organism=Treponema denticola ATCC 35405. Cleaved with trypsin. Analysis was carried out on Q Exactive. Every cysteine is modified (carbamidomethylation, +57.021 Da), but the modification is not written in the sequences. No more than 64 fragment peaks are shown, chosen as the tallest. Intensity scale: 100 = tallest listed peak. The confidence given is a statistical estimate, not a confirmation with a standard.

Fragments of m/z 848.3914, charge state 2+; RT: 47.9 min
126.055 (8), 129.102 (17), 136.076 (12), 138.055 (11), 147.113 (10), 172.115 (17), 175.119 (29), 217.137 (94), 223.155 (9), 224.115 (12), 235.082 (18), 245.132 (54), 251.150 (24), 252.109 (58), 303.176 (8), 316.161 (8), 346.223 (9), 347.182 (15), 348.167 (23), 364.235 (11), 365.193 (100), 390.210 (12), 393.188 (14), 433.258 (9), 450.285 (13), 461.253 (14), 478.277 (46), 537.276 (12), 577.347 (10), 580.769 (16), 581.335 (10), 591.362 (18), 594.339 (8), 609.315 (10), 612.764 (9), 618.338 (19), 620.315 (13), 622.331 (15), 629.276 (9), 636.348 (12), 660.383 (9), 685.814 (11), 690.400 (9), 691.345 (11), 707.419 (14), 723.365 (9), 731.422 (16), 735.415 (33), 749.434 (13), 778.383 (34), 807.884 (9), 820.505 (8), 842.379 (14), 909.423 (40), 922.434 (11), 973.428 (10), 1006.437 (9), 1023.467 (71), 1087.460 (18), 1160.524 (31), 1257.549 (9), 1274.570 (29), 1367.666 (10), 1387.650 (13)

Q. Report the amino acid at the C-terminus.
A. That is arginine (R).

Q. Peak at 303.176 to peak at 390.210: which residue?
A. Measured gap 87.034 versus residue mass 87.032: a match to serine (S).

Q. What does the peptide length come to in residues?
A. It has 14 residues.

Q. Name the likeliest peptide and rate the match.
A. MIINHNMSAM[+15.9949]FSQR
Reliability: very likely

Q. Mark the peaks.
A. y1 (175.119); a2 (217.137); b2 (245.132); y2 (303.176); internal INH (365.193); y3 (390.210); internal IINH (478.277); y4 (537.276); y10-CH4SO++ (580.769); b5 (609.315); y10++ (612.764); y5-CH4SO (620.315); y6-CH4SO (691.345); b6 (723.365); y7-CH4SO (778.383); y7 (842.379); y8-CH4SO (909.423); y8 (973.428); y9-CH4SO (1023.467); y9 (1087.460); y10-CH4SO (1160.524); y11-CH4SO (1274.570); y12-CH4SO (1387.650)

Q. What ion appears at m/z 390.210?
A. Assignment for m/z 390.210: y3, i.e. the last 3 residues (SQR), charge 1+.